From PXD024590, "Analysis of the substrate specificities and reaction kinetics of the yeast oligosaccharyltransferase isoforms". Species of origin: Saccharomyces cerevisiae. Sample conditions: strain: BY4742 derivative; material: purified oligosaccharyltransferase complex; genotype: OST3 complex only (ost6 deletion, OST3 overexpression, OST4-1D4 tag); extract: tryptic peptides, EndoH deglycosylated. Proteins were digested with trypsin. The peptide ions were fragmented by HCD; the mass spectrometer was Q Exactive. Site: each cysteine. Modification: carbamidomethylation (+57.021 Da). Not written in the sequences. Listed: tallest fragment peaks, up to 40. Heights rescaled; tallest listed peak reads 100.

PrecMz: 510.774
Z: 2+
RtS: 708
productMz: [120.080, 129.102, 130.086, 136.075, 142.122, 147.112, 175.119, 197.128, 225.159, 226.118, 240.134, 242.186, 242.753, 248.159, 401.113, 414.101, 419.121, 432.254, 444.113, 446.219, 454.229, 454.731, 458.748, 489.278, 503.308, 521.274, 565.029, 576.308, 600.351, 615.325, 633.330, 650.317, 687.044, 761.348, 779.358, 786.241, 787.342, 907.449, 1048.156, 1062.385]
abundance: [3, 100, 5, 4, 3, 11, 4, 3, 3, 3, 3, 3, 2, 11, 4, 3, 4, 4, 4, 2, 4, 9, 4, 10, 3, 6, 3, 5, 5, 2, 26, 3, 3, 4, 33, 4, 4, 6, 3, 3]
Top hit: LKEECLTK, confident
Chemical formula: C43H77N11O15S | Explained intensity: 62% | Bonds covered: 6 of 7 | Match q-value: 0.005 | Protein: Protein SEY1 (SEY1, Q99287) | Location: 339-346 | Organism: Saccharomyces cerevisiae | Neutral mass: 1019.533 Da
Peak annotations:
* 129.10 = y(1)-H2O
* 130.09 = y(1)-NH3
* 147.11 = y(1)
* 225.16 = b(2)-NH3
* 242.19 = b(2)
* 248.16 = y(2)
* 401.11 = internal-EEC-H2O
* 419.12 = internal-EEC
* 454.23 = y(7)++
* 521.27 = y(4)
* 650.32 = y(5)
* 761.35 = y(6)-H2O
* 779.36 = y(6)
* 907.45 = y(7)